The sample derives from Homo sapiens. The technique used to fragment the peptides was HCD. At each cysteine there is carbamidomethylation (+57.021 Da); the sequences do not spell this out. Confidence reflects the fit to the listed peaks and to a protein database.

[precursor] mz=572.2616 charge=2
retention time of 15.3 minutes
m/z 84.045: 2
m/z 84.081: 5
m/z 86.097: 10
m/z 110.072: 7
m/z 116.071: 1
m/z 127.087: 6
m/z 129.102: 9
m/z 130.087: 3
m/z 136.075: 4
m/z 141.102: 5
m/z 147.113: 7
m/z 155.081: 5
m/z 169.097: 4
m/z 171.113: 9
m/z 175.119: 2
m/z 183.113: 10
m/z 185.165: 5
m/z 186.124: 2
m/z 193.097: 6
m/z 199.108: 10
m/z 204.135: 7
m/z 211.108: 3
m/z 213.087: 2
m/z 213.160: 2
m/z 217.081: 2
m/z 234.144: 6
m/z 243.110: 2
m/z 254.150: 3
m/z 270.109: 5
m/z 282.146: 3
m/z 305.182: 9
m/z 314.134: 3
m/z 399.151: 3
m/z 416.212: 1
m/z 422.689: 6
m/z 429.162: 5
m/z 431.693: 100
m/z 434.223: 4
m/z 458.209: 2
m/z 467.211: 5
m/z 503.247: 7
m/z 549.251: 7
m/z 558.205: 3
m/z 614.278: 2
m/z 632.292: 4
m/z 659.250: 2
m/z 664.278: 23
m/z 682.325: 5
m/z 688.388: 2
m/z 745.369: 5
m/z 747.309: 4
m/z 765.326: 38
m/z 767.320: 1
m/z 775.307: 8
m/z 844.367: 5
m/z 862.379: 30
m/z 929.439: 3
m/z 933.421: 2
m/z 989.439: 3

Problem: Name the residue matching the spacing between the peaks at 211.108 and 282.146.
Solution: Delta = 71.038; match: alanine (A) (residue mass 71.037).

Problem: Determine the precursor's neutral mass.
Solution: With 1.00728 as the proton mass, (m/z − 1.00728) × 2 = 1142.509 Da.

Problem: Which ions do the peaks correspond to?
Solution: 84.045 = a1; 84.081 = imm(K-NH3); 129.102 = y1-H2O; 130.087 = y1-NH3; 141.102 = int AP-CO; 147.113 = y1; 169.097 = int AP; 171.113 = int VA; 183.113 = a2; 186.124 = y2-H2O; 193.097 = b2-H2O; 199.108 = int PT; 204.135 = y2; 211.108 = b2; 217.081 = int TD; 254.150 = a3; 282.146 = b3; 305.182 = y3; 314.134 = int PTD; 416.212 = y4-H2O; 422.689 = y8-H2O²⁺; 429.162 = int PTDD; 431.693 = y8²⁺; 434.223 = y4; 458.209 = y9-H2O²⁺; 467.211 = y9²⁺; 549.251 = y5; 558.205 = int PTDDE; 659.250 = int PTDDET; 664.278 = y6; 747.309 = y7-H2O; 765.326 = y7; 844.367 = y8-H2O; 862.379 = y8; 933.421 = y9

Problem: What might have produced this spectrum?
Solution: (pyro)-QVAPTDDETGK
Est. probability: 0.99
Likely interfering peptide: GPDELEGPDSK (2+), giving 155.081 = b2; 234.144 = y2; 270.109 = b3; 399.151 = b4; 503.247 = y5; 632.292 = y6; 745.369 = y7; 989.439 = y9